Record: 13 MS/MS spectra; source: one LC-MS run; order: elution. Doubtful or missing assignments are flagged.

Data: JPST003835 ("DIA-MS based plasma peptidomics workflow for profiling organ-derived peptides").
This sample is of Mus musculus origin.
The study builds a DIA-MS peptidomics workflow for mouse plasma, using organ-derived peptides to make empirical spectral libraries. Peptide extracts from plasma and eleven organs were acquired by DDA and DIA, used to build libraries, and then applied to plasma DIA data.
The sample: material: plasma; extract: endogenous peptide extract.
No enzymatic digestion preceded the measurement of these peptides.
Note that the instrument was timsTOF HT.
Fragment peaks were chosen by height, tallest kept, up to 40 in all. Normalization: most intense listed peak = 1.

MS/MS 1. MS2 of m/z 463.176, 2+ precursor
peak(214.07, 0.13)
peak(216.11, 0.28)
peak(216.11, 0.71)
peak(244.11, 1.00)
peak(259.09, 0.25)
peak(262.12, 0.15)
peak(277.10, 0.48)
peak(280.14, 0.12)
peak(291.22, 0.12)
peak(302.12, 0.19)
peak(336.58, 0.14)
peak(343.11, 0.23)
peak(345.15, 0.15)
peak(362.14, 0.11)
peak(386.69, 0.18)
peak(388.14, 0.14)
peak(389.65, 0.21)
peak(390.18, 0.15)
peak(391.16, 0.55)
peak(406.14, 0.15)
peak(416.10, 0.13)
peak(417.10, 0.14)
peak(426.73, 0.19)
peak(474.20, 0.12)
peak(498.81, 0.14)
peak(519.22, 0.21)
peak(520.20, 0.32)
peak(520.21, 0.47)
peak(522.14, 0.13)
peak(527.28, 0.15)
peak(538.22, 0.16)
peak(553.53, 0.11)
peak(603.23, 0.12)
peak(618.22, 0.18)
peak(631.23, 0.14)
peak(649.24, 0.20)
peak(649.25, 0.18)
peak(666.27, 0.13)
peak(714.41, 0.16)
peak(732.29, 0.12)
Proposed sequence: no peptide assigned

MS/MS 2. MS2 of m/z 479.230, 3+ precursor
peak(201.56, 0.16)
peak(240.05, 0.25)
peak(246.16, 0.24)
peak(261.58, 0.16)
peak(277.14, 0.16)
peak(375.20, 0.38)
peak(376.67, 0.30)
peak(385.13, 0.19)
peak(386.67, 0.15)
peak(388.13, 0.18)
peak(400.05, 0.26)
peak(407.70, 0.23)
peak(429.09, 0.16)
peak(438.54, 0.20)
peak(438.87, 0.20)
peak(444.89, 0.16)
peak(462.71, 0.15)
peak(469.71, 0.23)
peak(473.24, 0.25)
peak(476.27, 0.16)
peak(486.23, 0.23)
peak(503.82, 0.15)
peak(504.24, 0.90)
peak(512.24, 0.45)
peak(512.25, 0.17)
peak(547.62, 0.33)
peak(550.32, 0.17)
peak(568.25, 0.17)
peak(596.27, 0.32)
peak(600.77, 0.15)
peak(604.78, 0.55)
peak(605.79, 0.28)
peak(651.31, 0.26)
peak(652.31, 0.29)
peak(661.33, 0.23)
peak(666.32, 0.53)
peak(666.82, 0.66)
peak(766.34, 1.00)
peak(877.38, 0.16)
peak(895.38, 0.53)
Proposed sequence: NIGQKEDFEEAR 0.99
Ion assignments:
y2: 246.16
y3: 375.20
y4: 504.24
y5: 651.31
y6: 766.34
y7: 895.38
y8^2+: 512.24
y10^2+: 604.78
y11^2+: 661.33
y4-H2O: 486.23
y10-NH3^2+: 596.27
y11-H2O^2+: 652.31

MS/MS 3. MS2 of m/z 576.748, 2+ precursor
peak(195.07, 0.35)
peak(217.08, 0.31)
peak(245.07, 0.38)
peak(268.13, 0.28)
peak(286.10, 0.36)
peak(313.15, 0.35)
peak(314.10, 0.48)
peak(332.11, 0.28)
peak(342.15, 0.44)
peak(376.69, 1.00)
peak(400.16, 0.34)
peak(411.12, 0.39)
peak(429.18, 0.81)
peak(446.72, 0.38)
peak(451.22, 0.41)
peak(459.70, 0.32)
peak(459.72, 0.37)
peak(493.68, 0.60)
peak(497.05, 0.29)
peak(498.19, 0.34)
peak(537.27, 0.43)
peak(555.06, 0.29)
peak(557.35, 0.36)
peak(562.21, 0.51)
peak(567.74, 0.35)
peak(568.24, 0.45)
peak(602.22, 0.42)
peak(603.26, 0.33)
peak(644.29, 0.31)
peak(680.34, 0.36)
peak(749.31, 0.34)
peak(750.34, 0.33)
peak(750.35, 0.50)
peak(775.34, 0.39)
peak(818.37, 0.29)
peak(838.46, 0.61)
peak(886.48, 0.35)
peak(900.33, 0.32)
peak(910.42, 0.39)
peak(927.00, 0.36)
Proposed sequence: DESAANCDKSL 0.50
Ion assignments:
y7: 750.35
b3: 332.11
b3-H2O: 314.10
a2: 217.08
precursor-H2O^2+: 567.74
precursor-NH3^2+: 568.24

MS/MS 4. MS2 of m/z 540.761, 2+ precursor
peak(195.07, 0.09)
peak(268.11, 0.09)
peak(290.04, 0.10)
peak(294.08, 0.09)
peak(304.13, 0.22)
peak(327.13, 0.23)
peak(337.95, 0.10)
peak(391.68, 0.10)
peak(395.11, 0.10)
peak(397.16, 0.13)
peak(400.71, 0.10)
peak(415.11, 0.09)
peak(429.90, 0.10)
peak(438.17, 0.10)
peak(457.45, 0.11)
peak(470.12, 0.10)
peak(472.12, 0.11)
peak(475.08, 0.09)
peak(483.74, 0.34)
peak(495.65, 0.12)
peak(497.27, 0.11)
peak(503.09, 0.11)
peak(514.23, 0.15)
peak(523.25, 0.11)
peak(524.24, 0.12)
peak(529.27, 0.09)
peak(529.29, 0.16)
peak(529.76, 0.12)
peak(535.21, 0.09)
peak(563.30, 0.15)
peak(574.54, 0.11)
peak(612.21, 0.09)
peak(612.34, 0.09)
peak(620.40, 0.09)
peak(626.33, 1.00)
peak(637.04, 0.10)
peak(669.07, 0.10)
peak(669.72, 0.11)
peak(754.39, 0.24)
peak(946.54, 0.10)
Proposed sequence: NPDQPPKPGM 0.98
Ion assignments:
y3: 304.13
y6: 626.33
y7: 754.39
y9^2+: 483.74
b3: 327.13
b2-NH3: 195.07

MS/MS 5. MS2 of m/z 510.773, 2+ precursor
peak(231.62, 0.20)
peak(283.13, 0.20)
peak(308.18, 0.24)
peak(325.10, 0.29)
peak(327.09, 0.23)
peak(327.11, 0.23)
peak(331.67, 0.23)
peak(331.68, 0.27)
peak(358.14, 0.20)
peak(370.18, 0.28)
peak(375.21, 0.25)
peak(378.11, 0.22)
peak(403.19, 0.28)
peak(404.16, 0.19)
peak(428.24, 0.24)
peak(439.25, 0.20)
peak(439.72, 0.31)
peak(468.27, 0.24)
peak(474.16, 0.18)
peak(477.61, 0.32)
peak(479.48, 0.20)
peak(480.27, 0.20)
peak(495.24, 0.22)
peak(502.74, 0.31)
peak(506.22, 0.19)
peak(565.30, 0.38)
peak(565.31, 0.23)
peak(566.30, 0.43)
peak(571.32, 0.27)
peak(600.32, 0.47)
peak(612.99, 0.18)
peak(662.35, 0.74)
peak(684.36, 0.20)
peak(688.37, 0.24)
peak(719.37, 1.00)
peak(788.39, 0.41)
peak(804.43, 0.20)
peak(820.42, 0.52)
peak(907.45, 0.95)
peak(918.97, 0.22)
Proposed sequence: ISTGPPGKYT 0.99
Ion assignments:
y2: 283.13
y5: 565.30
y6: 662.35
y6^2+: 331.68
y7: 719.37
y8: 820.42
y9: 907.45

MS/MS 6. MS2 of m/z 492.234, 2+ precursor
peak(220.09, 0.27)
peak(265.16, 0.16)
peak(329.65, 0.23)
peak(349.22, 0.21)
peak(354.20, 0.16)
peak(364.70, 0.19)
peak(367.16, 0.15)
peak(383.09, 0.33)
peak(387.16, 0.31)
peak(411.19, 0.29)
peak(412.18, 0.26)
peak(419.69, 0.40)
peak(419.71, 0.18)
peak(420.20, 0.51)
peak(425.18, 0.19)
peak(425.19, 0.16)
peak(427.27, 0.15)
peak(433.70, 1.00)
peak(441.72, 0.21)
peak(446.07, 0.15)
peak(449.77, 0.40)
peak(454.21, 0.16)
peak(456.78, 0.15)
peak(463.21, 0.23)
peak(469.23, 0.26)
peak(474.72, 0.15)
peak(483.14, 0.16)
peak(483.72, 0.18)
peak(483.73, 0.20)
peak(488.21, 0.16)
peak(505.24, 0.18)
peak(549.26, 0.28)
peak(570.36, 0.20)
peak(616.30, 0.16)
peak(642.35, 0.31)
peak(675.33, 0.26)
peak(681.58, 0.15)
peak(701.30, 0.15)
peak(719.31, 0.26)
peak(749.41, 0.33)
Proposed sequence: RDDTKCFV 0.85
Ion assignments:
y2: 265.16
b3: 387.16
b4: 488.21
b5: 616.30
b6: 719.31
b7^2+: 433.70
b6-H2O: 701.30
b7-NH3^2+: 425.18
precursor-NH3^2+: 483.72

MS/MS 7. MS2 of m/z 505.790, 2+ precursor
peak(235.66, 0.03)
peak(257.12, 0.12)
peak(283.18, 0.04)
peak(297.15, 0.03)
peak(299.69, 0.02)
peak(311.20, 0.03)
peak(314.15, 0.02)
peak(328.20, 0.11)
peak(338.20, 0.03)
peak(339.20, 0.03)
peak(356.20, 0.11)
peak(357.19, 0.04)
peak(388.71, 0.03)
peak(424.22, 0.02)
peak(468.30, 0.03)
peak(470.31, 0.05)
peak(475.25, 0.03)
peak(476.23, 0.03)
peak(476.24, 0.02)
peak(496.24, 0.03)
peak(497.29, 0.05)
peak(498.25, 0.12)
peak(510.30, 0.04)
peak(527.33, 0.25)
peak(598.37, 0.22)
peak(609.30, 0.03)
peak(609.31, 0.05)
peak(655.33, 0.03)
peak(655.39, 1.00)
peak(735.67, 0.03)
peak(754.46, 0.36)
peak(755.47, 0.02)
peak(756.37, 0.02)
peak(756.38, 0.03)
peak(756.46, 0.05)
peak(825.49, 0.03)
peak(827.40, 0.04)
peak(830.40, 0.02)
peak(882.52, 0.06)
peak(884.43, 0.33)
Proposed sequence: GAGAVGAGPVVR 0.98
Ion assignments:
y4: 470.31
y5: 527.33
y6: 598.37
y6^2+: 299.69
y7: 655.39
y7^2+: 328.20
y8: 754.46
y9: 825.49
y10: 882.52
b4: 257.12
b5: 356.20
y5-NH3: 510.30
precursor-NH3^2+: 497.29

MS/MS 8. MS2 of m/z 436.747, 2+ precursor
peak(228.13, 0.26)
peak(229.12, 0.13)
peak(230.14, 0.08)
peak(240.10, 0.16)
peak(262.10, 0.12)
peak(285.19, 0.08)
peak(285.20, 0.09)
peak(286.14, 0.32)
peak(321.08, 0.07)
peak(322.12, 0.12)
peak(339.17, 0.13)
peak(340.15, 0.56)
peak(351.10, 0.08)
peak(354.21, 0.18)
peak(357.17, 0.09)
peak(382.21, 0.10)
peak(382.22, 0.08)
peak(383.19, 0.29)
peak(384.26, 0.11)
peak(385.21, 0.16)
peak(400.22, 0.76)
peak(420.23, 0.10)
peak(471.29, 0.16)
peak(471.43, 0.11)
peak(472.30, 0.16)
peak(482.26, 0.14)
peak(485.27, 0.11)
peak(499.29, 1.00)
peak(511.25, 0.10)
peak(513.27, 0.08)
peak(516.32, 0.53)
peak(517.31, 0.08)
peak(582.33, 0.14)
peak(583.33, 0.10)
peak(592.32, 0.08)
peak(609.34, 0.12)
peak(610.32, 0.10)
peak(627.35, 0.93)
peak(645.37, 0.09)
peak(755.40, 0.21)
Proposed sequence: VEGAKAAGAV 0.85
Ion assignments:
y6: 516.32
b2: 229.12
b3: 286.14
b4: 357.17
b5: 485.27
b7: 627.35
b9: 755.40
y3-H2O: 228.13
y6-NH3: 499.29
b4-H2O: 339.17
b7-H2O: 609.34
b7-NH3: 610.32

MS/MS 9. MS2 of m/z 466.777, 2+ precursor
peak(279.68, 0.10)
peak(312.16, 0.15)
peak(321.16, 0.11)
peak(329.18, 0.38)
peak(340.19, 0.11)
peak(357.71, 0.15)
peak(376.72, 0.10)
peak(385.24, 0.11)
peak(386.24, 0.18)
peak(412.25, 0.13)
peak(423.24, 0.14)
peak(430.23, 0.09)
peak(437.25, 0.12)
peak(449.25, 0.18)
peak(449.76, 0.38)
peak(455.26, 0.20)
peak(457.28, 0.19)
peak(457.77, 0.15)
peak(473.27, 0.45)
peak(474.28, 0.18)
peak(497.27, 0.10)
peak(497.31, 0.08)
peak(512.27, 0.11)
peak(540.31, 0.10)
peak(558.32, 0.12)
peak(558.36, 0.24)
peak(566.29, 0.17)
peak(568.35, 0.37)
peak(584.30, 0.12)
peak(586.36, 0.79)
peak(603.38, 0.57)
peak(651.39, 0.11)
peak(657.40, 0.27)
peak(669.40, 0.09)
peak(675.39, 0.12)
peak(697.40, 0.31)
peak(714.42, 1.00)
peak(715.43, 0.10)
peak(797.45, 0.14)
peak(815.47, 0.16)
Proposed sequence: SGLKSLQTV 0.85
Ion assignments:
b4: 386.24
b5: 473.27
b6: 586.36
b7: 714.42
b7^2+: 357.71
b8: 815.47
y3-H2O: 329.18
y6-H2O: 657.40
b5-H2O: 455.26
b6-H2O: 568.35
b7-NH3: 697.40
b8-H2O: 797.45
a6: 558.36
precursor-H2O^2+: 457.77
internal-SLQT: 430.23
internal-KSLQ: 457.28

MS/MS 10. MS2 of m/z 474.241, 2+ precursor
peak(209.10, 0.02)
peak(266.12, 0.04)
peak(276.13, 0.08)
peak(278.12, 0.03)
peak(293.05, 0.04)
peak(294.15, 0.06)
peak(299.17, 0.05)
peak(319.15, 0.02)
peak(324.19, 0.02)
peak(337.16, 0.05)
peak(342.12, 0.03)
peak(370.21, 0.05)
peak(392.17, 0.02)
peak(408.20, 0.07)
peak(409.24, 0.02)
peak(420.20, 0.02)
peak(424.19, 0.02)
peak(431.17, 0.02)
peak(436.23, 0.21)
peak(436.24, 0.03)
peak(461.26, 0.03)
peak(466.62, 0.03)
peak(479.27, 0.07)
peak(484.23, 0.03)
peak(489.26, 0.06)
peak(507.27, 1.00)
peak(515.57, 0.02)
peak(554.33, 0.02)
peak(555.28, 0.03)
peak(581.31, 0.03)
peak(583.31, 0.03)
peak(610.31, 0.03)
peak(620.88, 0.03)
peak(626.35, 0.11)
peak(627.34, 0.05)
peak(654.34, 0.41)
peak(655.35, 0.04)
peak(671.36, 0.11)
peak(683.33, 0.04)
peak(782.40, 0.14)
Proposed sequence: HQAVAFQF 0.95
Ion assignments:
y2: 294.15
b2: 266.12
b3: 337.16
b4: 436.23
b5: 507.27
b6: 654.34
b7: 782.40
y2-H2O: 276.13
y3-NH3: 424.19
b3-H2O: 319.15
b5-H2O: 489.26
a5: 479.27
internal-QAV: 299.17
internal-QAVA: 370.21

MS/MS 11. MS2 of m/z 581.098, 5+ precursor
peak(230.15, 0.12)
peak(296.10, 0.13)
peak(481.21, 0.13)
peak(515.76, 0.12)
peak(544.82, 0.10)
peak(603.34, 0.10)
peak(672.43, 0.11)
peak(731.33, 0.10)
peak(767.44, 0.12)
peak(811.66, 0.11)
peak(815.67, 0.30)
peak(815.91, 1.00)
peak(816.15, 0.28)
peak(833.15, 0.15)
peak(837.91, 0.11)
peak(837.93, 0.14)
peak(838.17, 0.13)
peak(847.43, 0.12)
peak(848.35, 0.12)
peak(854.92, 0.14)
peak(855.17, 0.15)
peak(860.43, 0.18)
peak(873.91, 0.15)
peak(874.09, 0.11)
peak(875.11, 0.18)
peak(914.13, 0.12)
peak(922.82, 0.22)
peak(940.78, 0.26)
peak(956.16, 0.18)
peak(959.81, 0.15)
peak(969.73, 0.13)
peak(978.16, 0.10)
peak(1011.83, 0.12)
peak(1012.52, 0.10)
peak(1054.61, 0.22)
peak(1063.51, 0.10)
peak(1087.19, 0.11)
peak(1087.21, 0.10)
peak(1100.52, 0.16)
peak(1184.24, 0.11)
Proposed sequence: unknown

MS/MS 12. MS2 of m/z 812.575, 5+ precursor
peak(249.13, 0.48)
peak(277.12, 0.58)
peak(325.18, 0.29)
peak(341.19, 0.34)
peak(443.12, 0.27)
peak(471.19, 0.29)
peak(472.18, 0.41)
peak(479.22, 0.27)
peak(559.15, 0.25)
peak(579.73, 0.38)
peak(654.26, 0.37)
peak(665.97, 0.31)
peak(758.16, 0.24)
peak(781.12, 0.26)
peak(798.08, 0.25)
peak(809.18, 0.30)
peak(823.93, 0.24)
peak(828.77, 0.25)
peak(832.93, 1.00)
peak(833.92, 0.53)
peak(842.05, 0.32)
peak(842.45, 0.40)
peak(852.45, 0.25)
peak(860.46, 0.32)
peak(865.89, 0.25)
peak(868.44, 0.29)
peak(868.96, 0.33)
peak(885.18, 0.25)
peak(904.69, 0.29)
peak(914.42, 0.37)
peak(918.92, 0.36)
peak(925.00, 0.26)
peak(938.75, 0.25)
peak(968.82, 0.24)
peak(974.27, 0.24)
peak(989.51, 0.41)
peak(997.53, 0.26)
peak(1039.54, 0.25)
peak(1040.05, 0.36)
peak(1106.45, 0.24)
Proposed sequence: none found

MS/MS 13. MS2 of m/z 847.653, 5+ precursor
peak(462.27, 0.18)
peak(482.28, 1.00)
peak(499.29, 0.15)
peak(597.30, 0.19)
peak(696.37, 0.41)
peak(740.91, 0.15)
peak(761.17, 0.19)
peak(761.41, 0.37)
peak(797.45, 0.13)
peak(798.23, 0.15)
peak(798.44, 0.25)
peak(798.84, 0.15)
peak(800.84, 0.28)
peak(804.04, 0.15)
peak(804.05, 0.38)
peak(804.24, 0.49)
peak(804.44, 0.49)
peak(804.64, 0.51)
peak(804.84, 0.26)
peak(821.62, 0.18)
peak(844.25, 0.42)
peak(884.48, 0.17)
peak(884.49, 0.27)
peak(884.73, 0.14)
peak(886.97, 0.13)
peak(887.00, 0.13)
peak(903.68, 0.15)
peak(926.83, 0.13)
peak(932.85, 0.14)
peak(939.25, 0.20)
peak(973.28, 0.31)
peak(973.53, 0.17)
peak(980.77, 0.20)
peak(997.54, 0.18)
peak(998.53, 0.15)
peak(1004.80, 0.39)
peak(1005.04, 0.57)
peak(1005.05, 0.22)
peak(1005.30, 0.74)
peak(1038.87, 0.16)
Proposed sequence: none found